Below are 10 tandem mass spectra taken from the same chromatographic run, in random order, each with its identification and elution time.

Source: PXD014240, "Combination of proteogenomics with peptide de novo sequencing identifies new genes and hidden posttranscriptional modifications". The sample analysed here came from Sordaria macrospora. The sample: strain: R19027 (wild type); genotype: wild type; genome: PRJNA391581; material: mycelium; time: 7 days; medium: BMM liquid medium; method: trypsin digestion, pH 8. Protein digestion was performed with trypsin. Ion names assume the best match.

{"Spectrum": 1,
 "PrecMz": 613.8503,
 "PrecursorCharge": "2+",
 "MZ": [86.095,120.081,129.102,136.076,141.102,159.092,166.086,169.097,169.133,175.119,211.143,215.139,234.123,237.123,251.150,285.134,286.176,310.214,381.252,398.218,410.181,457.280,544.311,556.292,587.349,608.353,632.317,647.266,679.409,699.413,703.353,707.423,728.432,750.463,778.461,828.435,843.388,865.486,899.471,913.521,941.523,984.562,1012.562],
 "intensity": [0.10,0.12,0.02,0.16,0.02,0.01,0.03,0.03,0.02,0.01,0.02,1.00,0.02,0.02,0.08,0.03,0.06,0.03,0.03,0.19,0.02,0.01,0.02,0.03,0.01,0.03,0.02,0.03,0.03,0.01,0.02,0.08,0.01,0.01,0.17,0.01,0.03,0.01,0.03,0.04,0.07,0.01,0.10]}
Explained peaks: 215.139 = y2+ +PV, 286.176 = y3+ +A, 251.150 = b2+ +IH, 398.218 = b3+ +F, 608.353 = b5+ +PL, 707.423 = b6+ +V, 778.461 = b7+ +A, 941.523 = b8+ +Y, 1012.562 = b9+ +A, 750.463 = a7+, 984.562 = a9+, 141.102 = internal AP-CO, 169.097 = internal AP, 211.143 = internal PL, 285.134 = internal HF, 310.214 = internal PLV, 381.252 = internal PLVA, 457.280 = internal FPLV, 544.311 = internal PLVAY, 86.095 = L/I immonium, 120.081 = F immonium, 136.076 = Y immonium
Best candidate: IHFPLVAYAPV
Reliability: very strong
Recorded at 78.2 min

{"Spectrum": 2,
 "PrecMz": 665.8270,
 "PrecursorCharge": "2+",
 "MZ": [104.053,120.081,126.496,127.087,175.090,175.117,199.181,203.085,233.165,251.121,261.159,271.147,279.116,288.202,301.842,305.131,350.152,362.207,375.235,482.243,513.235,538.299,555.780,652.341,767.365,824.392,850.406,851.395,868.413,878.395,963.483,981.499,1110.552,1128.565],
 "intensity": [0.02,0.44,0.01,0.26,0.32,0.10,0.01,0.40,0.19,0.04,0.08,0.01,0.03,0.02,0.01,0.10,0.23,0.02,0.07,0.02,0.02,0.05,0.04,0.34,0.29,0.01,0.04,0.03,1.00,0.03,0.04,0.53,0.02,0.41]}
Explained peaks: 175.117 = y1+ +R, 288.202 = y2+ +I, 375.235 = y3+ +S, 538.299 = y4+ +Y, 652.341 = y5+ +N, 767.365 = y6+ +D, 868.413 = y7+ +T, 981.499 = y8+ +L, 1128.565 = y9+ +F, 203.085 = b2+ +AM, 350.152 = b3+ +F, 850.406 = y7-H2O+, 851.395 = y7-NH3+, 963.483 = y8-H2O+, 482.243 = y8-H2O++, 1110.552 = y9-H2O+, 555.780 = y9-H2O++, 175.090 = a2+, 233.165 = internal FL-CO, 251.121 = internal MF-CO, 261.159 = internal FL, 279.116 = internal MF, 362.207 = internal FLT, 104.053 = M immonium, 120.081 = F immonium
Best candidate: AMFLTDNYSIR
Reliability: very strong
Recorded at 56.6 min

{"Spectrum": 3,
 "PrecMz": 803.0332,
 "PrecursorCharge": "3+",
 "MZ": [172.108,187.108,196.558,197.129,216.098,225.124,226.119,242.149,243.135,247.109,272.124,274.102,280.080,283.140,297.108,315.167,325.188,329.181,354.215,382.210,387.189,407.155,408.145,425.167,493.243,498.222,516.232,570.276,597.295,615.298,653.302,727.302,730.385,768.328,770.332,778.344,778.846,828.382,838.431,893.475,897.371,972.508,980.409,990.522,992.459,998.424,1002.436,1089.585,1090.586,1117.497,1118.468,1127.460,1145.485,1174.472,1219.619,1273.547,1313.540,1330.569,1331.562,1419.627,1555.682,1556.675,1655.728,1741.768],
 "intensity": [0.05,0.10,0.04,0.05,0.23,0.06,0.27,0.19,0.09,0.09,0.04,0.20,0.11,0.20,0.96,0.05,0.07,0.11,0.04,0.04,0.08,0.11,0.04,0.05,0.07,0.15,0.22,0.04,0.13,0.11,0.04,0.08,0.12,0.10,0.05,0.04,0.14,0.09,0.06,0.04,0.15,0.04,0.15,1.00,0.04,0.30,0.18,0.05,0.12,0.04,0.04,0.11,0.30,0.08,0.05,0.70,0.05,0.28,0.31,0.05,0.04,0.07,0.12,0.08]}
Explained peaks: 297.108 = y2+ +YD, 425.167 = y3+ +Q, 272.124 = b3+ +VGD, 653.302 = b6+ +PFH, 768.328 = b7+ +D, 897.371 = b8+ +E, 998.424 = b9+ +T, 1145.485 = b10+ +F, 1273.547 = b11+ +Q, 1330.569 = b12+ +G, 1555.682 = b14+ +PQ, 778.344 = b14++, 1741.768 = b16+ +VS, 407.155 = y3-H2O+, 408.145 = y3-NH3+, 980.409 = b9-H2O+, 1313.540 = b12-NH3+, 1117.497 = a10+, 283.140 = internal QGP, 315.167 = internal QVS, 325.188 = internal PQV, 329.181 = internal SQL, 382.210 = internal GPQV, 727.302 = internal PFHDET, 1331.562 = b12+ 13C, 1556.675 = b14+ 13C
Best candidate: VGDPFHDETFQGPQVSQLQYD
Reliability: very strong
Recorded at 71.9 min

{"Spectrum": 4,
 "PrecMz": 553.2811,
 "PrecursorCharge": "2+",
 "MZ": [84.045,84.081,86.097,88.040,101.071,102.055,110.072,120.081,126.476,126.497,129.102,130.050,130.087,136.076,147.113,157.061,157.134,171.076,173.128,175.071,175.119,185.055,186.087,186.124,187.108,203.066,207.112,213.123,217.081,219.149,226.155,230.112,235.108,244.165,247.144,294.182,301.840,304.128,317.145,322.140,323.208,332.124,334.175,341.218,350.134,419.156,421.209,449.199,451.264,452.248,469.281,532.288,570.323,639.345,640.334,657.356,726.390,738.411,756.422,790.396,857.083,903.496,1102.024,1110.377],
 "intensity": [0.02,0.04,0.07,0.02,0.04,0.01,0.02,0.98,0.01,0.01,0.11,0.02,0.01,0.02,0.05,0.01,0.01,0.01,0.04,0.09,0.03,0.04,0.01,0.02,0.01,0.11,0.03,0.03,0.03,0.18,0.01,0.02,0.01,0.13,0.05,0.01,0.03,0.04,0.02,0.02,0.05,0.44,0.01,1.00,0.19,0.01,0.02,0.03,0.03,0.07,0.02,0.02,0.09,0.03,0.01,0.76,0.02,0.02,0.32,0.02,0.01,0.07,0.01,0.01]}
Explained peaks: 147.113 = y1+ +K, 244.165 = y2+ +P, 341.218 = y3+ +P, 469.281 = y4+ +Q, 570.323 = y5+ +T, 657.356 = y6+ +S, 756.422 = y7+ +V, 903.496 = y8+ +F, 452.248 = y8++, 203.066 = b2+ +N(deam)S, 350.134 = b3+ +F, 449.199 = b4+ +V, 129.102 = y1-H2O+, 130.087 = y1-NH3+, 226.155 = y2-H2O+, 323.208 = y3-H2O+, 451.264 = y4-H2O+, 639.345 = y6-H2O+, 640.334 = y6-NH3+, 738.411 = y7-H2O+, 185.055 = b2-H2O+, 332.124 = b3-H2O+, 88.040 = a1+, 175.071 = a2+, 322.140 = a3+, 421.209 = a4+, 187.108 = internal VS, 207.112 = internal SF-CO, 219.149 = internal FV-CO, 230.112 = internal TQ, 235.108 = internal SF, 247.144 = internal FV, 317.145 = internal STQ, 334.175 = internal SFV, 84.045 = Q-NH3 immonium, 84.081 = K-NH3 immonium, 101.071 = Q immonium, 120.081 = F immonium
Best candidate: N(deam)SFVSTQPPK
Reliability: very strong
Recorded at 27.2 min

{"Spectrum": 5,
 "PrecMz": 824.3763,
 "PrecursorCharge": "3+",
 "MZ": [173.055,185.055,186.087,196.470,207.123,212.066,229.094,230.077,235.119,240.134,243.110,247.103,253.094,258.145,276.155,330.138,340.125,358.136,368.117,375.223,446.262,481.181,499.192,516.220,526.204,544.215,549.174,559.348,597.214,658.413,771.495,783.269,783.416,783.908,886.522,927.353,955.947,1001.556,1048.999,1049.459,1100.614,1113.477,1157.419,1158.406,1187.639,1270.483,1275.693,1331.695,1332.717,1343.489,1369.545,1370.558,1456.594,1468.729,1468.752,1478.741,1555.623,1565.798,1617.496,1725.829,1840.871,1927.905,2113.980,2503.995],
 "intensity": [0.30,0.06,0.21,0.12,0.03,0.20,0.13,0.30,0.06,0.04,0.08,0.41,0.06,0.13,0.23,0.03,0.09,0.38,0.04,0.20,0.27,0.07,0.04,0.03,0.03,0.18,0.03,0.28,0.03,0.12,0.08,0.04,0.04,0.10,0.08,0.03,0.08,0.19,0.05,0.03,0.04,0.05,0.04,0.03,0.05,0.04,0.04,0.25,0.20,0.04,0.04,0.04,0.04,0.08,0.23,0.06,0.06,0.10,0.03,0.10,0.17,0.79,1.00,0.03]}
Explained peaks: 276.155 = y2+ +EK, 375.223 = y3+ +V, 446.262 = y4+ +A, 559.348 = y5+ +L, 658.413 = y6+ +V, 771.495 = y7+ +L, 886.522 = y8+ +D, 1001.556 = y9+ +N(deam), 1100.614 = y10+ +V, 1187.639 = y11+ +S, 1331.695 = y13+ +GS, 1468.752 = y14+ +H, 1565.798 = y15+ +P, 783.416 = y15++, 1725.829 = y16+ +C(cam), 1840.871 = y17+ +D, 1927.905 = y18+ +S, 2113.980 = y19+ +W, 173.055 = b2+ +DG, 230.077 = b3+ +G, 358.136 = b4+ +Q, 544.215 = b5+ +W, 258.145 = y2-H2O+, 955.947 = y18-NH3++, 212.066 = b3-H2O+, 340.125 = b4-H2O+, 526.204 = b5-H2O+, 330.138 = a4+, 516.220 = a5+, 186.087 = internal GQ, 207.123 = internal PH-CO, 235.119 = internal PH, 243.110 = internal GGQ, 549.174 = internal WSDC(cam)
Best candidate: DGGQWSDC(cam)PHGSSVN(deam)DLVLAVEK
Reliability: very strong
Recorded at 67.6 min

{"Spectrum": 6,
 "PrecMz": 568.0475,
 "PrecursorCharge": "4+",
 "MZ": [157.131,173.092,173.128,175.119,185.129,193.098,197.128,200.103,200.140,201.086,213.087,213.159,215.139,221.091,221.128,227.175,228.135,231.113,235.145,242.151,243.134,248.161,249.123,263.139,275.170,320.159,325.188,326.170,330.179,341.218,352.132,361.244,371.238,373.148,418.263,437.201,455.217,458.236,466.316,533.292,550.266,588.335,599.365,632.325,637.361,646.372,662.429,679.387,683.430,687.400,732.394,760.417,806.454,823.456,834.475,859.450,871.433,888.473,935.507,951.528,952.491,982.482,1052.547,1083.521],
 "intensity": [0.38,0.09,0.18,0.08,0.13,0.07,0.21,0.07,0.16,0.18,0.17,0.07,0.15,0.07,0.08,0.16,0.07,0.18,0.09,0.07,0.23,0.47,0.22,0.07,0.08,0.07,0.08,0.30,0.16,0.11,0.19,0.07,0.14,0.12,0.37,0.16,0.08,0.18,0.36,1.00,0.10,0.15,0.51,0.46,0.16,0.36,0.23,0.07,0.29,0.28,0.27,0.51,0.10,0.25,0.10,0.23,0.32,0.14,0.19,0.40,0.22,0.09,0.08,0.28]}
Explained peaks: 248.161 = y2+ +TK, 361.244 = y3+ +I, 418.263 = y4+ +G, 533.292 = y5+ +N(deam), 646.372 = y6+ +L, 760.417 = y7+ +N, 888.473 = y8+ +Q, 371.238 = b3+ +KNK, 732.394 = b6+ +DFV, 1083.521 = b9+ +MGY, 320.159 = internal GYV, 352.132 = internal MGY
Best candidate: KNKDFVMGYVAQQNLN(deam)GITK
Reliability: very strong
Recorded at 45.3 min

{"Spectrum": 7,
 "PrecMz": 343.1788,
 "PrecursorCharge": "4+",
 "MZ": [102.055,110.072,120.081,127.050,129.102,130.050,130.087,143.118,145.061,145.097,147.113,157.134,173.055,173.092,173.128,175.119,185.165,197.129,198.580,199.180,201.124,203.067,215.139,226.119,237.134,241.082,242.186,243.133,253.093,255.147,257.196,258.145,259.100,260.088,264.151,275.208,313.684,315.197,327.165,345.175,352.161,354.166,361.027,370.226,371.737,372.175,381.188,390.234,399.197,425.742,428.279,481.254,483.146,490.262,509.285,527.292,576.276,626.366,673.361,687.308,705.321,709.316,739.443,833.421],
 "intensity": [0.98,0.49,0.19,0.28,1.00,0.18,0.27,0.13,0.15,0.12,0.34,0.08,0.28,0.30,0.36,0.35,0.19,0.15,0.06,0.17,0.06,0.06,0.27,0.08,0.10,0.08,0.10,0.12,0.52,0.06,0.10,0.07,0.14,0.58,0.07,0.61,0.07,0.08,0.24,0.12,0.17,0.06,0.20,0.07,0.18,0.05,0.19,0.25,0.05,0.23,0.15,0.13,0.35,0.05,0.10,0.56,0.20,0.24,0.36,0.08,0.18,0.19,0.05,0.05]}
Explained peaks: 147.113 = y1+ +K, 275.208 = y2+ +K, 390.234 = y3+ +N(deam), 527.292 = y4+ +H, 264.151 = y4++, 626.366 = y5+ +V, 313.684 = y5++, 739.443 = y6+ +L, 370.226 = y6++, 173.055 = b2+ +GD, 260.088 = b3+ +S, 129.102 = y1-H2O+, 130.087 = y1-NH3+, 257.196 = y2-H2O+, 509.285 = y4-H2O+, 425.742 = y7-H2O++, 490.262 = y8-H2O++, 145.061 = a2+, 352.161 = internal VHN(deam), 354.166 = internal LEE-H2O, 372.175 = internal LEE, 381.188 = internal HN(deam)K, 102.055 = E immonium, 110.072 = H immonium
Best candidate: GDSLEELVHN(deam)KK
Reliability: very strong
Recorded at 24.3 min

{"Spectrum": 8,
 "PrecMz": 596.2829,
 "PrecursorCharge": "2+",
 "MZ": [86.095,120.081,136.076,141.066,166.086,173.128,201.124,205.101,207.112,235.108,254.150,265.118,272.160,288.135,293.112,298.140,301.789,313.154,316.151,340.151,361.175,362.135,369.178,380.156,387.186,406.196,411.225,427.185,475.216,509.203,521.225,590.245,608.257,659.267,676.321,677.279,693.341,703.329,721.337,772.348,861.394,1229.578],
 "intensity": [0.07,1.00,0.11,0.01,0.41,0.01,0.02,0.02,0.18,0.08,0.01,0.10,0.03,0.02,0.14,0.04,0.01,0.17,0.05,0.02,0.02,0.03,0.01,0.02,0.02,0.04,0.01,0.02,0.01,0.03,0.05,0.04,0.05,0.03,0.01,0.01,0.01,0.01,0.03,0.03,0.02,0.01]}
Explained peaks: 166.086 = y1+ +F, 313.154 = y2+ +F, 293.112 = b2+ +YE, 406.196 = b3+ +L, 521.225 = b4+ +D, 608.257 = b5+ +S, 721.337 = b6+ +L, 590.245 = b5-H2O+, 703.329 = b6-H2O+, 861.394 = b8-H2O+, 265.118 = a2+, 693.341 = a6+, 173.128 = internal SL-CO, 201.124 = internal SL, 207.112 = internal SF-CO, 235.108 = internal SF, 254.150 = internal SLA-H2O, 272.160 = internal SLA, 298.140 = internal LDS-H2O, 316.151 = internal LDS, 387.186 = internal DSLA, 86.095 = L/I immonium, 120.081 = F immonium, 136.076 = Y immonium
Best candidate: YELDSLASFF
Reliability: very strong
Recorded at 106.8 min

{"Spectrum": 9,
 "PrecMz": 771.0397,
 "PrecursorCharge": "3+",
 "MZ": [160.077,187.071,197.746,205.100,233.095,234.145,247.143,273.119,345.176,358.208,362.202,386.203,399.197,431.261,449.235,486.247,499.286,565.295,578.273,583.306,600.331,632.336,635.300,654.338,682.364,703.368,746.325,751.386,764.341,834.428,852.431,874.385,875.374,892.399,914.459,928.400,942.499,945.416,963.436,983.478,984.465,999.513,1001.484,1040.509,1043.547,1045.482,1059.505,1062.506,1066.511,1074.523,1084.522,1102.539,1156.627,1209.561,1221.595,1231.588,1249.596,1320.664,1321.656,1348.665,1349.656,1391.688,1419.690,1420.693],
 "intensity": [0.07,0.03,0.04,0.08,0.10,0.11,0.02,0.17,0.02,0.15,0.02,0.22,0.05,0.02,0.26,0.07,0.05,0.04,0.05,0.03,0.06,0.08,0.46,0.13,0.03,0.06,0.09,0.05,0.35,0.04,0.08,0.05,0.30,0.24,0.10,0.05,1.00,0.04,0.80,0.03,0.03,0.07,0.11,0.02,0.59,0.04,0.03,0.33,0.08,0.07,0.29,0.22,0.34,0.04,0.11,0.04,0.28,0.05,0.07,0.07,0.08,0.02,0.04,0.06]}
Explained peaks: 234.145 = y2+ +SK, 362.202 = y3+ +Q, 449.235 = y4+ +S, 578.273 = y5+ +E, 635.300 = y6+ +G, 764.341 = y7+ +E, 892.399 = y8+ +Q, 963.436 = y9+ +A, 1062.506 = y10+ +V, 1209.561 = y11+ +F, 233.095 = b2+ +MT, 486.247 = b4+ +PR, 583.306 = b5+ +P, 654.338 = b6+ +A, 751.386 = b7+ +P, 914.459 = b8+ +Y, 1001.484 = b9+ +S, 1102.539 = b10+ +T, 1249.596 = b11+ +F, 1348.665 = b12+ +V, 1419.690 = b13+ +A, 345.176 = y3-NH3+, 746.325 = y7-H2O+, 874.385 = y8-H2O+, 875.374 = y8-NH3+, 945.416 = y9-H2O+, 1045.482 = y10-NH3+, 565.295 = b5-H2O+, 983.478 = b9-H2O+, 984.465 = b9-NH3+, 1084.522 = b10-H2O+, 1231.588 = b11-H2O+, 205.100 = a2+, 187.071 = internal EG, 247.143 = internal FV, 682.364 = internal PRPAPY
Best candidate: MTPRPAPYSTFVAQEGESQSK
Reliability: very strong
Recorded at 38.3 min

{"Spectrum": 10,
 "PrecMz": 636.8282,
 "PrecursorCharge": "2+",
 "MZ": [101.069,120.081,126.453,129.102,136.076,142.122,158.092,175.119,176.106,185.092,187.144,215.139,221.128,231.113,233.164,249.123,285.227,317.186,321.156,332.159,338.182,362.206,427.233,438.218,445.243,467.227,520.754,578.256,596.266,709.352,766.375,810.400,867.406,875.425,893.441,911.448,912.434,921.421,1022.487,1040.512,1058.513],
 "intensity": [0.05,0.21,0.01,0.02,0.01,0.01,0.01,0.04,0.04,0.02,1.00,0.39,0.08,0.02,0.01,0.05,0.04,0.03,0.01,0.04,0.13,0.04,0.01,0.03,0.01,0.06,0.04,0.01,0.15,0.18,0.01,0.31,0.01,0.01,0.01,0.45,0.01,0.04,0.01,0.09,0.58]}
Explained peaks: 175.119 = y1+ +R, 338.182 = y2+ +Y, 467.227 = y3+ +E, 596.266 = y4+ +E, 709.352 = y5+ +L, 810.400 = y6+ +T, 911.448 = y7+ +T, 1058.513 = y8+ +F, 215.139 = b2+ +TL, 362.206 = b3+ +F, 158.092 = y1-NH3+, 321.156 = y2-NH3+, 578.256 = y4-H2O+, 893.441 = y7-H2O+, 1040.512 = y8-H2O+, 520.754 = y8-H2O++, 445.243 = b4-H2O+, 187.144 = a2+, 221.128 = internal FT-CO, 231.113 = internal FT-H2O, 249.123 = internal FT, 120.081 = F immonium, 136.076 = Y immonium
Best candidate: TLFTTLEEYR
Reliability: very strong
Recorded at 60.2 min